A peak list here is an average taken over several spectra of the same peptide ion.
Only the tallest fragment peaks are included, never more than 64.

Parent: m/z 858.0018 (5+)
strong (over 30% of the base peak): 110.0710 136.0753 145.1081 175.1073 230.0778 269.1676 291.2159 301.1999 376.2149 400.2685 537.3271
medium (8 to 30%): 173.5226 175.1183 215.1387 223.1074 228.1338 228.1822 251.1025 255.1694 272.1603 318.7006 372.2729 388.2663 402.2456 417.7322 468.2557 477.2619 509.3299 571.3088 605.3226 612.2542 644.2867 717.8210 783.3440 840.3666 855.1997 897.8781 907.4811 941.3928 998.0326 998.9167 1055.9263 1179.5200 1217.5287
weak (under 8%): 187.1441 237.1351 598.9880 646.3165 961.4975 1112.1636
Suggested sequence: (itraq4)-GVVHVDTTLEK(itraq4)EDTLSYDNSDNMFC(cam)NK(itraq4)EYC(cam)NR - 99%
Modified residues: an iTRAQ 4-plex tag on the N-terminus, an iTRAQ 4-plex tag on K11, carbamidomethylation on C25, an iTRAQ 4-plex tag on K27 and carbamidomethylation on C30
Calculated mass: 4284.9727 Da
Cleavages seen: 16 of 31
Protein match: Serine-repeat antigen protein 5 (SERA5, Q9TY95)
Organism: Plasmodium falciparum
Order taken from the database: G1-V2, L9-D13, T14-Y17, D18-N19, C25-E28, Y29-N31
Peak assignments:
110.0710,immonium H
136.0753,immonium Y
145.1081,cleaved tag
175.1183,y1
187.1441,int. TL-CO
215.1387,int. TL
223.1074,int. SY-CO
230.0778,int. DN
237.1351,int. VH
251.1025,int. SY
269.1676,b4²⁺
301.1999,b2
318.7006,b5²⁺
372.2729,a3
376.2149,b6²⁺
400.2685,b3
402.2456,int. EK(itraq4)
417.7322,b7-H2O²⁺
468.2557,b8-H2O²⁺
477.2619,b8²⁺
509.3299,a4
537.3271,b4
571.3088,b13³⁺
612.2542,y4
644.2867,y8²⁺
646.3165,int. EK(itraq4)ED
717.8210,y9²⁺
783.3440,y10²⁺
840.3666,y11²⁺
897.8781,y12²⁺
941.3928,y13²⁺
998.0326,b16-H2O²⁺
1055.9263,y15²⁺
1217.5287,y27³⁺

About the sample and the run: Source organism: Plasmodium falciparum. Fragmentation | HCD.